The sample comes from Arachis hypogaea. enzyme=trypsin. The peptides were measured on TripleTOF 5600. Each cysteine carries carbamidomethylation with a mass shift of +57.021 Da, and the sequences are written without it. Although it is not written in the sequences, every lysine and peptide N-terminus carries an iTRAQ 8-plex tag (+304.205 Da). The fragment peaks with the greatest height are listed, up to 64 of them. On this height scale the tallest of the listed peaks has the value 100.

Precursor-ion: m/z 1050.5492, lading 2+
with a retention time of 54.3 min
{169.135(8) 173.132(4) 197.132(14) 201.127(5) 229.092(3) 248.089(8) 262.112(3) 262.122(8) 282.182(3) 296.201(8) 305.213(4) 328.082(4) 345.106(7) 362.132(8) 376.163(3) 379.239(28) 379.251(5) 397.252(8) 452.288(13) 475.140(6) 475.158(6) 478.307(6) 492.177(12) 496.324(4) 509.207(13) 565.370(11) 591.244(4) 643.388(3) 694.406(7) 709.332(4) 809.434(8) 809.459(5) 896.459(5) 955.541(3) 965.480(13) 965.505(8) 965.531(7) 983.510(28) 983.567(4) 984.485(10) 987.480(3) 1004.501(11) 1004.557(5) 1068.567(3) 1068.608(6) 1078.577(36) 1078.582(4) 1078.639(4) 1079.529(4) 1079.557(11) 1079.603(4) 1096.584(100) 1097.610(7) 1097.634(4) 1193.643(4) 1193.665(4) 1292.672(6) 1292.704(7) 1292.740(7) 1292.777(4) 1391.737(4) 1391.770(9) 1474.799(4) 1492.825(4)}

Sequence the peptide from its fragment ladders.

The precursor ion (m/z 1050.5492, charge 2+) has a neutral mass of 2099.084 Da.

y ions: C-terminus first, starting mass water plus a proton (19.018):
y2 248.089: +229.071 = a gap, perhaps D + N
y3 362.132: +114.043 = N
y4 509.207: +147.075 = F
y(n) 1004.501: +495.294 = an unassigned stretch
Last y ion to MH+: 1095.59 = an unassigned stretch

b series (read from the N-terminus; start 1.007, a proton):
b1 452.288: +451.281 = F with the terminal +304.21
b2 565.370: +113.082 = L/I
b3 694.406: +129.036 = E
b4 809.434: +115.028 = D
b5 896.459: +87.025 = S
b6 983.510: +87.051 = S
b7 1096.584: +113.074 = L/I
b8 1193.643: +97.059 = P
b9 1292.704: +99.061 = V
b10 1391.770: +99.066 = V
b11 1492.825: +101.055 = T

Across the two ladders, b 1492.825 to the complement of y 509.207: 99.07 = V

Reading, N- to C-terminus: FLEDSSLPVVTVFN[229.071] (unresolved stretches are given as masses). Each L may be isoleucine.

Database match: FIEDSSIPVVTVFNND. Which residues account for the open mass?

229.071: ND, 229.070 by calculation
The peptide's calculated mass is 2099.073 Da.

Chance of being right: 0.99
Labelled peaks: b7 (1096.584); b7-H2O (1078.577); b6 (983.510); b1 (452.288); y4 (509.207); b6-H2O (965.480); y4-NH3 (492.177); y9 (1004.501); b2 (565.370); b10 (1391.770); y3 (362.132); y2 (248.089); int(PVV) (296.201); b4 (809.434); b9 (1292.704); b3 (694.406); y3-NH3 (345.106); b5 (896.459); b11-H2O (1474.799); b8 (1193.643); b11 (1492.825); y5-NH3 (591.244); intact tag (305.213); int(FNN) (376.163); y9-NH3 (987.480); int(PVVTVF) (643.388); int(NN) (229.092)